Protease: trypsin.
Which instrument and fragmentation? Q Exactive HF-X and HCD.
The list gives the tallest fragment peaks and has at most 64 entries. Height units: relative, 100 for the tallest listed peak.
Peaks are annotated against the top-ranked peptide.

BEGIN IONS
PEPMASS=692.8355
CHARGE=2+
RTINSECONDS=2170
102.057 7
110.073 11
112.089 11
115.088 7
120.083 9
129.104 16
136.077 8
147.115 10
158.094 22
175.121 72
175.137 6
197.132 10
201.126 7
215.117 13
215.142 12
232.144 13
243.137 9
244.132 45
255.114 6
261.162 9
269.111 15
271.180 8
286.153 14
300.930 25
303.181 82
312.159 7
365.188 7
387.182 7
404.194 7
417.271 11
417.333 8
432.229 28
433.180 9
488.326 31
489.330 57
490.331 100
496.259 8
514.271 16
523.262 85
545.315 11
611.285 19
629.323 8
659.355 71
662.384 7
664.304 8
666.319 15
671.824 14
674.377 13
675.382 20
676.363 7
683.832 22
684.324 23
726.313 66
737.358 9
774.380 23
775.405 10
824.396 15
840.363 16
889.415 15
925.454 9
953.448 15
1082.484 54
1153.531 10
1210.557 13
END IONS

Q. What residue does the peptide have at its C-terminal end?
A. Arginine (R)

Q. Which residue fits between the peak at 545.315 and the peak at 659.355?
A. The two peaks differ by 114.040; this matches asparagine (N), residue mass 114.043.

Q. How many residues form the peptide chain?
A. Residues: 12.

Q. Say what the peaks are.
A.
  102.057 imm(E)
  112.089 imm(R-NH3)
  158.094 y1-NH3
  175.121 y1
  197.132 a2
  215.117 y2-NH3
  215.142 int(IE-CO)
  232.144 y2
  243.137 int(IE)
  286.153 y3-NH3
  303.181 y3
  312.159 a3
  432.229 y4
  496.259 b4
  523.262 y9++
  545.315 y5
  611.285 b5
  659.355 y6
  683.832 parent-H2O++
  684.324 parent-NH3++
  726.313 b6
  774.380 y7
  840.363 b7
  889.415 y8
  925.454 a8
  953.448 b8
  1082.484 b9
  1153.531 b10
  1210.557 b11

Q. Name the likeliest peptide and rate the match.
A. [-17.0265]-QLDRDDNIEAGR (0.99)

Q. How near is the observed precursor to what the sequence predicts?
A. Calculated m/z 692.8262 implies an error of +13.4 ppm.

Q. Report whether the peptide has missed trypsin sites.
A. 1; cleavage was missed after R4.

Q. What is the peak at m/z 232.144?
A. m/z 232.144 represents y2, namely the last 2 residues (GR), charge 1+.